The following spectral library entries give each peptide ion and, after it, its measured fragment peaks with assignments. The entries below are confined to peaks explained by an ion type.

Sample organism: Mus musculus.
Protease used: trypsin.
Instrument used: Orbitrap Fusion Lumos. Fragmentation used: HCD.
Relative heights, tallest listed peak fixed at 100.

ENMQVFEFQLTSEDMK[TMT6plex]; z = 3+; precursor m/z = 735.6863
1052.55 | 18 <y7>
1034.54 | 8 <y7-18>
939.47 | 49 <y6>
921.46 | 4 <y6-18>
878.37 | 9 <b7>
861.35 | 8 <b7-17>
838.42 | 59 <y5>
820.41 | 9 <y5-18>
751.39 | 38 <y4>
749.33 | 4 <b6>
733.38 | 11 <y4-18>
732.30 | 7 <b6-17>
622.34 | 75 <y3>
602.26 | 14 <b5>
584.25 | 17 <b5-18>
507.32 | 100 <y2>
503.19 | 10 <b4>
486.16 | 4 <b4-17>
485.18 | 18 <b4-18>
424.19 | 7 <FEF internal>
405.18 | 6 <EFQ internal>
387.17 | 8 <EFQ-18 internal>
376.28 | 76 <y1>
376.19 | 6 <VFE internal>
375.13 | 9 <b3>
374.15 | 15 <NMQ internal>
359.18 | 7 <MQV internal>
358.18 | 4 <VFE-18 internal>
357.12 | 26 <b3-18>
332.11 | 7 <SED internal>
277.12 | 32 <FE internal>
276.13 | 24 <FQ internal>
260.11 | 19 <MQ internal>
259.11 | 8 <FE-18 internal>
249.12 | 15 <FE-28 internal>
247.14 | 7 <VF internal>
244.09 | 31 <b2>
230.17 | 30 <tag ion>
228.13 | 5 <QV internal>
226.08 | 21 <b2-18>
219.15 | 6 <VF-28 internal>
217.08 | 10 <SE internal>
200.14 | 4 <QV-28 internal>
199.07 | 9 <SE-18 internal>
189.09 | 12 <TS internal>
171.08 | 9 <TS-18 internal>
161.09 | 5 <TS-28 internal>
120.08 | 69 <imm(F)>
Confidence in the match: 99%